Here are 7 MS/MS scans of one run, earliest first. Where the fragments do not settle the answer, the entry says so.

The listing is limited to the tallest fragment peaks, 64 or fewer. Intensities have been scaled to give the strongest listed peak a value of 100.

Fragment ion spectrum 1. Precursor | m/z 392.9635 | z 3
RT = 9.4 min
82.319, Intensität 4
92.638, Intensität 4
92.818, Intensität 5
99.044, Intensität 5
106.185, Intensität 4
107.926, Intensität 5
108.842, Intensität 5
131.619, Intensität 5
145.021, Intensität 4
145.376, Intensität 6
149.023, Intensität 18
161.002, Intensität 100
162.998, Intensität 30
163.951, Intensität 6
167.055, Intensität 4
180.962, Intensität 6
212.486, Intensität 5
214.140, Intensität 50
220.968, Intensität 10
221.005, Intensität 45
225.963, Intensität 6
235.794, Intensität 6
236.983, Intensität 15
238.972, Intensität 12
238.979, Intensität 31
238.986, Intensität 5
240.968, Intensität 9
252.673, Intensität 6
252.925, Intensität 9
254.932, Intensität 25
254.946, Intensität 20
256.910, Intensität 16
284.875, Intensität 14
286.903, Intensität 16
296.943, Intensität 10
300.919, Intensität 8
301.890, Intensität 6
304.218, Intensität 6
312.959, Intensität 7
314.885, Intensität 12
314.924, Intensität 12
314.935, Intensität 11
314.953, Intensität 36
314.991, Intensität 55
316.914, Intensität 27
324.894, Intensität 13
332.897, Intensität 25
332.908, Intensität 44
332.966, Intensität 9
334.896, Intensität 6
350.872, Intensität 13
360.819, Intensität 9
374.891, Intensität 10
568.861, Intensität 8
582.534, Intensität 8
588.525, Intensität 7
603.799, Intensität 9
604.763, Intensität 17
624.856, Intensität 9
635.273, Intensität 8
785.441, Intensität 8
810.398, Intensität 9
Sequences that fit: no peptide assigned
Measured neutral mass: 1175.869 Da

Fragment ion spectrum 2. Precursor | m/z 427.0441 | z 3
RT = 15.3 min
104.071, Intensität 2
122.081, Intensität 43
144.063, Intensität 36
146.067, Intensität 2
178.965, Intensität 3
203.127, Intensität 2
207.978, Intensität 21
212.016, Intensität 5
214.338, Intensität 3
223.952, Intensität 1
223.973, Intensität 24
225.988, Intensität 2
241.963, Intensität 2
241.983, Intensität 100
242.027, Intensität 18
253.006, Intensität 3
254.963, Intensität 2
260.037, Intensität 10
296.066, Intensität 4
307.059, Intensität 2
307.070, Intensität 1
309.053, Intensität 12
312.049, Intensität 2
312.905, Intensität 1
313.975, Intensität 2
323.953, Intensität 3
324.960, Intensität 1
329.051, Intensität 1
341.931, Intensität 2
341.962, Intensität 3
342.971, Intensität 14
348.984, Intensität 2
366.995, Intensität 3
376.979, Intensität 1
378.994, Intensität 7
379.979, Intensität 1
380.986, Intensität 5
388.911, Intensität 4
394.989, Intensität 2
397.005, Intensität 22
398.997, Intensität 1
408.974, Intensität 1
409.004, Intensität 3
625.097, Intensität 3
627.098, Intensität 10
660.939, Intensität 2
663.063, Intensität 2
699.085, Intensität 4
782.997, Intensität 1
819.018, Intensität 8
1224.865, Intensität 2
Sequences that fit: none found
Measured neutral mass: 1278.110 Da

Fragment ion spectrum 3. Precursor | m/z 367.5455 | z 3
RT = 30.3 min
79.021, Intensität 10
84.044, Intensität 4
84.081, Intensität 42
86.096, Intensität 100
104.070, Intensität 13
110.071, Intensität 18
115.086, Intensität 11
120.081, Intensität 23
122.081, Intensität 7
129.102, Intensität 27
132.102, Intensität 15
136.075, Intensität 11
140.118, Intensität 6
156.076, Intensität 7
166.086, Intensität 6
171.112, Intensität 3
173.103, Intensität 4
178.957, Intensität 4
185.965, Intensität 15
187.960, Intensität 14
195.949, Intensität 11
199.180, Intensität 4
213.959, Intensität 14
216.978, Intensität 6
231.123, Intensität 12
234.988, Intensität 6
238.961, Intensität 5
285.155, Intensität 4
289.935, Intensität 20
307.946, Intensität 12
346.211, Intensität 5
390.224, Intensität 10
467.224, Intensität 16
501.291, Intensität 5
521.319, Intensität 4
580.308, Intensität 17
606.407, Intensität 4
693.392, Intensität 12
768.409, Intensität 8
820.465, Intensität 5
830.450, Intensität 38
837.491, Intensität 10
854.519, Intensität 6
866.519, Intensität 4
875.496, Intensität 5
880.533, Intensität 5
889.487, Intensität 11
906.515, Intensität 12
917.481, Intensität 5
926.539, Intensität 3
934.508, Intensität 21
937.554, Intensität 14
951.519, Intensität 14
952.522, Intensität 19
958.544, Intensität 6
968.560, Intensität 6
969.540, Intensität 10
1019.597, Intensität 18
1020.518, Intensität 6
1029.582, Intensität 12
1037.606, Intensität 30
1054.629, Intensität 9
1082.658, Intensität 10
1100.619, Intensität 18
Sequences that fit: {"AAKHLIERY": 0.99}
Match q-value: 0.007
Measured neutral mass: 1099.615 Da
Peak assignments:
| m/z | ion |
|---|---|
| 86.096 | imm L/I |
| 84.081 | imm K-NH3 |
| 830.450 | y(6) |
| 110.071 | imm H |
| 1100.619 | p |
| 580.308 | y(4) |
| 467.224 | y(3) |
| 693.392 | y(5) |
| 1029.582 | y(8) |
| 136.075 | imm Y |
| 115.086 | a(2) |
| 390.224 | b(4)-H2O |
| 958.544 | y(7) |
| 521.319 | b(5) |
| 84.044 | imm E-H2O |

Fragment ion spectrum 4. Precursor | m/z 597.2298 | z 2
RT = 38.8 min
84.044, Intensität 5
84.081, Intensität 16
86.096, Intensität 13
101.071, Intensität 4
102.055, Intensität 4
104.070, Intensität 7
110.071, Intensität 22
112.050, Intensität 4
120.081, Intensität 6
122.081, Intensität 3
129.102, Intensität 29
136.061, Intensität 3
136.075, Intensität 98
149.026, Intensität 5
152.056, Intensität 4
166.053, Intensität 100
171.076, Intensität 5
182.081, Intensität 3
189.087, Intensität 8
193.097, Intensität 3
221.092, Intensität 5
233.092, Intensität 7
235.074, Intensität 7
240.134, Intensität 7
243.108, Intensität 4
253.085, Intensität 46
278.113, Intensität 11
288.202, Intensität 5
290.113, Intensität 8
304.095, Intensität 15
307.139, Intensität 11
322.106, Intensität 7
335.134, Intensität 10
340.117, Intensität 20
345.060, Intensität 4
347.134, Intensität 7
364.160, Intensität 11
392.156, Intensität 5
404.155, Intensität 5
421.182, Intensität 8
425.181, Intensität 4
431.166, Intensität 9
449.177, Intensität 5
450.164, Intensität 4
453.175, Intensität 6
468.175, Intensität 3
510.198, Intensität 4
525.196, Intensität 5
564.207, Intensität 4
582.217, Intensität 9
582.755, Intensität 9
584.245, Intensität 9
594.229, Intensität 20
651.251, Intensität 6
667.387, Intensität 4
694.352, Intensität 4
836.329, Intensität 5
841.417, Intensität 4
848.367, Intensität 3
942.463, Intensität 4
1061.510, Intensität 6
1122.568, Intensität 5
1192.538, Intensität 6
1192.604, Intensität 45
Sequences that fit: {"GGYGGGYGGQSSM[Oxidation]": 0.99}
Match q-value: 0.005
Measured neutral mass: 1192.445 Da
Peak assignments:
| m/z | ion |
|---|---|
| 166.053 | y(1) |
| 136.075 | imm Y |
| 253.085 | y(2) |
| 340.117 | y(3) |
| 594.229 | b(7)-H2O |
| 364.160 | a(5) |
| 307.139 | a(4) |
| 278.113 | b(3) |
| 335.134 | b(4) |
| 582.217 | y(6) |
| 431.166 | b(6)-H2O |
| 189.087 | y(2)-CH4SO |
| 421.182 | a(6) |
| 235.074 | y(2)-H2O |
| 322.106 | y(3)-H2O |
| 651.251 | b(8)-H2O |
| 221.092 | internal GY |
| 525.196 | y(5) |
| 84.044 | imm Q-NH3 |
| 836.329 | b(10)-H2O |
| 449.177 | b(6) |
| 392.156 | b(5) |
| 102.055 | y(1)-CH4SO |
| 101.071 | imm Q |
| 243.108 | internal GGQ |
| 564.207 | y(6)-H2O |
| 450.164 | y(4)-H2O |
| 193.097 | internal GY-CO |
| 468.175 | y(4) |

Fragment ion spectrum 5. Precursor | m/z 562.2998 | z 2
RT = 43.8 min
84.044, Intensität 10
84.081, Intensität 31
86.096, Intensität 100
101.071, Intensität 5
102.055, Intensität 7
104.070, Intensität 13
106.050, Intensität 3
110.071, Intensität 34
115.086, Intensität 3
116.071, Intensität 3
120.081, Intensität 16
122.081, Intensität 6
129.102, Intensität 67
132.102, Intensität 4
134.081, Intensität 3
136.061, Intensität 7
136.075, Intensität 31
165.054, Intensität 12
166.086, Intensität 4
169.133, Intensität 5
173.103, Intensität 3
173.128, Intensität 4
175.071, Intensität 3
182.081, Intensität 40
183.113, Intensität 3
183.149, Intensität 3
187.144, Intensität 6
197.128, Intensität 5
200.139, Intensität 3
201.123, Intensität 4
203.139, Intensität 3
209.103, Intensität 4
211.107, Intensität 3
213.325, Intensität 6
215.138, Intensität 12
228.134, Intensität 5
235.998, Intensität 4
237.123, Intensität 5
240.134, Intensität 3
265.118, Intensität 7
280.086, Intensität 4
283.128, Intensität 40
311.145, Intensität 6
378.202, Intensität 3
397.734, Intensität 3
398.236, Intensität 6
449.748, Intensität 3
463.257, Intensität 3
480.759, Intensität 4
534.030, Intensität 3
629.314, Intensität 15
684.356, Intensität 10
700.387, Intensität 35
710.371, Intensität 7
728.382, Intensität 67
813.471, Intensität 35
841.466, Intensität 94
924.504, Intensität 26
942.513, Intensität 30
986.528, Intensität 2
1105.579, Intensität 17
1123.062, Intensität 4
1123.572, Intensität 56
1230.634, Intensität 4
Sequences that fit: {"HARYTVLTY": 0.98}
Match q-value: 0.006
Measured neutral mass: 1122.585 Da
Peak assignments:
| m/z | ion |
|---|---|
| 86.096 | imm L/I |
| 841.466 | b(7) |
| 728.382 | b(6) |
| 182.081 | y(1) |
| 283.128 | y(2) |
| 700.387 | a(6) |
| 813.471 | a(7) |
| 110.071 | imm H |
| 136.075 | imm Y |
| 942.513 | b(8) |
| 924.504 | b(8)-H2O |
| 629.314 | b(5) |
| 215.138 | internal LT |
| 265.118 | y(2)-H2O |
| 710.371 | b(6)-H2O |
| 187.144 | internal LT-CO |
| 197.128 | internal LT-H2O |
| 201.123 | internal TV |
| 209.103 | b(2) |
| 173.128 | internal TV-CO |
| 183.113 | internal TV-H2O |
| 378.202 | y(3)-H2O |
| 986.528 | y(8) |

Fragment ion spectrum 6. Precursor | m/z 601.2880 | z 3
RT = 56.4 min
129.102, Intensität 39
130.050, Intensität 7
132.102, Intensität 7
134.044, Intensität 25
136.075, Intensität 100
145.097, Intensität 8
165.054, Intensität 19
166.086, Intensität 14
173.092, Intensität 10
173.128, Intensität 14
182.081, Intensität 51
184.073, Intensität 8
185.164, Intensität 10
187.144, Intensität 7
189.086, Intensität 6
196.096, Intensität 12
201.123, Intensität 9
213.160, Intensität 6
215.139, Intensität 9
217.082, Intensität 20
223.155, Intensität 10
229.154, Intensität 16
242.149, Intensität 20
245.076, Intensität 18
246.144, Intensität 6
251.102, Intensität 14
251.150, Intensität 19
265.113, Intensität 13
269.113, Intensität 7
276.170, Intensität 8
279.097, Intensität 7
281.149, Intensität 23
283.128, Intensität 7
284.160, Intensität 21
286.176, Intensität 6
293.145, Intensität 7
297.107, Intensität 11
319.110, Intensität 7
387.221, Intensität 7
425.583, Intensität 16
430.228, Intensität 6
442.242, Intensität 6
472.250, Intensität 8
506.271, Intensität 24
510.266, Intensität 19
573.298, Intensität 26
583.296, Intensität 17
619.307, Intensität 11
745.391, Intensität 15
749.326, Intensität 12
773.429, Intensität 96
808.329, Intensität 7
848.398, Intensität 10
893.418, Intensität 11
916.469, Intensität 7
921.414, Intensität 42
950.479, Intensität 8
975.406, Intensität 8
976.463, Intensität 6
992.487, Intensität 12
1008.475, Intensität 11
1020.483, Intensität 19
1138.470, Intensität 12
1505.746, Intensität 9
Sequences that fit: {"DEFKVETSNKVLDYD": 0.80}
Measured neutral mass: 1800.842 Da
Peak assignments:
| m/z | ion |
|---|---|
| 136.075 | imm Y |
| 134.044 | y(1) |
| 217.082 | a(2) |
| 245.076 | b(2) |
| 619.307 | b(5) |
| 297.107 | y(2) |
| 1505.746 | b(13) |
| 279.097 | y(2)-H2O |

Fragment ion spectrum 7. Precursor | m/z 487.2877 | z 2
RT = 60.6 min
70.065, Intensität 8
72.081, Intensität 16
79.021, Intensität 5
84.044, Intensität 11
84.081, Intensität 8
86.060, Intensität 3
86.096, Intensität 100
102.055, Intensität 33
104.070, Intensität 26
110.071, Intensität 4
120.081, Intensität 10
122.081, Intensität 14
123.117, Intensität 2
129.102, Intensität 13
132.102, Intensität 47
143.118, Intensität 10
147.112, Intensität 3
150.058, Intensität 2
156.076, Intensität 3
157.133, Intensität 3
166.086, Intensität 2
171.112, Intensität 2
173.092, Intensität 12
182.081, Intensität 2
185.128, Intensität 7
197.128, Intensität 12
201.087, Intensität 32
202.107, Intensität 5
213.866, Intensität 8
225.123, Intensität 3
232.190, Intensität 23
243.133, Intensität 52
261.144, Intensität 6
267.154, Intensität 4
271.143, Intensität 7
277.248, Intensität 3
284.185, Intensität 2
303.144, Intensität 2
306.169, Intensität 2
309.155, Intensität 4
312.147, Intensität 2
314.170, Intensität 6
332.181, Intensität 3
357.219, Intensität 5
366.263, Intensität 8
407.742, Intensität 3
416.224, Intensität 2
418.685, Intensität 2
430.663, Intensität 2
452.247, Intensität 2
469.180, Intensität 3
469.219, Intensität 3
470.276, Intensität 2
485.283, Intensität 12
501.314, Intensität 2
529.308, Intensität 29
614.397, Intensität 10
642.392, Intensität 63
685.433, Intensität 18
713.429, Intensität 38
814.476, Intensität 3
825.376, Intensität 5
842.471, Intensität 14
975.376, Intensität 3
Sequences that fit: {"ASRLTLAEL": 0.40, "RASTLLAEL": 0.40}
More than one peptide fits the precursor and some of the fragments.
Measured neutral mass: 972.561 Da
Peak assignments (first sequence):
| m/z | ion |
|---|---|
| 86.096 | imm L/I |
| 642.392 | b(6) |
| 243.133 | y(2)-H2O |
| 132.102 | y(1) |
| 713.429 | b(7) |
| 102.055 | imm E |
| 201.087 | internal AE |
| 529.308 | b(5) |
| 685.433 | a(7) |
| 842.471 | b(8) |
| 173.092 | internal AE-CO |
| 84.044 | imm E-H2O |
| 614.397 | a(6) |
| 185.128 | internal LA |
| 261.144 | y(2) |
| 314.170 | y(3)-H2O |
| 357.219 | b(7)(2+) |
| 157.133 | internal LA-CO |
| 814.476 | a(8) |
| 332.181 | y(3) |
| 501.314 | a(5) |

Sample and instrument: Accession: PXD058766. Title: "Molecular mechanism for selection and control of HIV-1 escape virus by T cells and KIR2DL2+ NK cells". The study covers Homo sapiens and Human immunodeficiency virus 1. Sample details: strain: CD4.221-C*12:02; material: B lymphoblastoid cells; treatment: HIV-1 NL4-3 infection; genotype: virus wild type; time: 3 days post infection; extract: HLA class I peptides (W6/32 immunoprecipitation); fraction: odd fraction pool. The workflow contained no protease digestion step. Mass spectrometer: Q Exactive HF.